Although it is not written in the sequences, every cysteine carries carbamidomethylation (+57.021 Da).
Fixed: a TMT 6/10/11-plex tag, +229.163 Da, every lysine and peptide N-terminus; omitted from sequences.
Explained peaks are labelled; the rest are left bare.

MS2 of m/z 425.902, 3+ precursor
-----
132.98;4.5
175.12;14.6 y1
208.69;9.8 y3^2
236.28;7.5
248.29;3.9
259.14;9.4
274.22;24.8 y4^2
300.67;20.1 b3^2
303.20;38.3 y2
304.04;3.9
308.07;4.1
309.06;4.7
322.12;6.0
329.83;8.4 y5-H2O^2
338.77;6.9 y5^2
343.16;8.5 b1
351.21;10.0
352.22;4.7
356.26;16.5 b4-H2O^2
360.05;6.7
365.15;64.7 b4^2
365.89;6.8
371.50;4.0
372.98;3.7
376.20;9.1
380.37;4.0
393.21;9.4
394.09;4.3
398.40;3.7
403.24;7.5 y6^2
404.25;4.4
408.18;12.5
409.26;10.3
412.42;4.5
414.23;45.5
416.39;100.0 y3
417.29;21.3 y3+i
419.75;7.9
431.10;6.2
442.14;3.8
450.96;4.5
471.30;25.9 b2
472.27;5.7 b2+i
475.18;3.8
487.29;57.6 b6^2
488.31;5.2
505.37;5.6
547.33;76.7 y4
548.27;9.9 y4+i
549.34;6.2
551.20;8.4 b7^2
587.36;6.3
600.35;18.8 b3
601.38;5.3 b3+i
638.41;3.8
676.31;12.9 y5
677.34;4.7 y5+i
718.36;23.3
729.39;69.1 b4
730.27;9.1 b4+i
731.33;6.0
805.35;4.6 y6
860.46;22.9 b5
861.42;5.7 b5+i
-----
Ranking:
1. LQEEMLQR, probability 99%
PTMs: only the fixed ones
Theoretical neutral mass: 1274.6856 Da
Matched intensity: 72%
Organism: Homo sapiens
Measured neutral mass: 1274.684 Da

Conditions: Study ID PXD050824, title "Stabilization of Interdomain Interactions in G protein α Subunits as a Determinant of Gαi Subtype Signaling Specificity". Sample from Homo sapiens. The sample was digested using trypsin. Instrument: Orbitrap Fusion (fragmentation by CID). Fragment tolerance: 0.5 m/z.